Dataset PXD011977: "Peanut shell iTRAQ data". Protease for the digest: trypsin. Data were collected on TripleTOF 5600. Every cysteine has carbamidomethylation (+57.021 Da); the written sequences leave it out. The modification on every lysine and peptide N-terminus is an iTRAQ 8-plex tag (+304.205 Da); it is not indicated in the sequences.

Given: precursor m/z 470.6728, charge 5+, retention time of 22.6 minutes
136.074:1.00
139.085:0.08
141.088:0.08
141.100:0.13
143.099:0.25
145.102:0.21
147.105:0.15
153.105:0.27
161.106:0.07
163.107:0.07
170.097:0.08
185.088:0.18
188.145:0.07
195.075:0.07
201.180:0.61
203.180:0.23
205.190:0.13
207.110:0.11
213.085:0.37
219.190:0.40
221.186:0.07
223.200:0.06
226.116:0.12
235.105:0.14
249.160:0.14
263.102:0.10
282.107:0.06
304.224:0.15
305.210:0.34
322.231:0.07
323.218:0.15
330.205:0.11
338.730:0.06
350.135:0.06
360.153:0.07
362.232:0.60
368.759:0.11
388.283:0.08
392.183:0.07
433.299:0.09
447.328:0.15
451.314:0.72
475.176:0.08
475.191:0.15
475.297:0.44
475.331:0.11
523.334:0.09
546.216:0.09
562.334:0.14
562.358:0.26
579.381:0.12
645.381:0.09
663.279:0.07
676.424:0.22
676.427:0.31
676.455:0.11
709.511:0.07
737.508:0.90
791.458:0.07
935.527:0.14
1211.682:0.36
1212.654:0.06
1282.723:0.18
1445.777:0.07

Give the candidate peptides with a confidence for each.
KPDFDAYIDPQK
Probability: 99%

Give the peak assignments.
imm Y	136.074
b(1)	737.508
y(1)	451.314
b(3)++	475.297
b(5)	1211.682
cleaved tag	305.210
y(3)	676.427
y(2)-NH3	562.358
b(6)	1282.723
y(2)	579.381
y(3)-NH3++	330.205
internal-PDFDA	546.216
a(1)	709.511
y(4)	791.458
internal-PDF	360.153
b(7)	1445.777
internal-DAY	350.135

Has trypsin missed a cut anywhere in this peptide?
Missed cleavages: none.

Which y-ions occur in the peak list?
y1, y2, y3 and y4.

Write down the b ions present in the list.
b1, b3, b5, b6 and b7.